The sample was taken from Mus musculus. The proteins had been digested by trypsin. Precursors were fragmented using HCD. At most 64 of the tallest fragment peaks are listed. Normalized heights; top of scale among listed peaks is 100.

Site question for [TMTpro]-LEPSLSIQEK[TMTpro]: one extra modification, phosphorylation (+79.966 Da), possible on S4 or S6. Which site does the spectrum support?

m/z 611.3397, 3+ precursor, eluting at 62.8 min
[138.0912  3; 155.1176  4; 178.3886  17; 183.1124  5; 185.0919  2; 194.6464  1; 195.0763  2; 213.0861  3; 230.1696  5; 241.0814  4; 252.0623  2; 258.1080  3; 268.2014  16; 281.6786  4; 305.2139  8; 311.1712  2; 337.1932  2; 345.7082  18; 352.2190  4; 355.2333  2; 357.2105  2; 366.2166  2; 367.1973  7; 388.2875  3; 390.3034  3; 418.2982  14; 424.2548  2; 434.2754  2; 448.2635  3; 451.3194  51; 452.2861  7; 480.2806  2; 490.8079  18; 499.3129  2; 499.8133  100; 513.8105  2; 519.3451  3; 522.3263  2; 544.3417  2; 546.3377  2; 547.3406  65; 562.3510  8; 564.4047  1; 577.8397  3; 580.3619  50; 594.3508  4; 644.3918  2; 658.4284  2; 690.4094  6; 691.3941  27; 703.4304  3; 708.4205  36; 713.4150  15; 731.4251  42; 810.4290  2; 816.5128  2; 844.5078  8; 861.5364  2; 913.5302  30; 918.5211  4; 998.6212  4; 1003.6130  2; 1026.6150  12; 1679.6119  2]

Modified at S6: [TMTpro]-LEPSLS[Phospho]IQEK[TMTpro]. S6, not S4, is consistent with b4 at 731.4251 and b5 at 844.5078.

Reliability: 0.99
Fragment matches: 547.3406 [b2], 451.3194 [y1], 580.3619 [y2], 731.4251 [b4], 708.4205 [y3], 913.5302 [b6-H3PO4], 691.3941 [y3-NH3], 345.7082 [y3-H2O^2], 713.4150 [b4-H2O], 418.2982 [b1], 1026.6150 [b7-H3PO4], 844.5078 [b5], 305.2139 [cleaved tag], 562.3510 [y2-H2O], 690.4094 [y3-H2O], 594.3508 [y8-H3PO4^2], 281.6786 [y2-H2O^2], 703.4304 [a4], 258.1080 [int. QE], 390.3034 [a1], 519.3451 [a2], 816.5128 [a5], 185.0919 [int. PS], 644.3918 [b3], 1003.6130 [y6-H3PO4]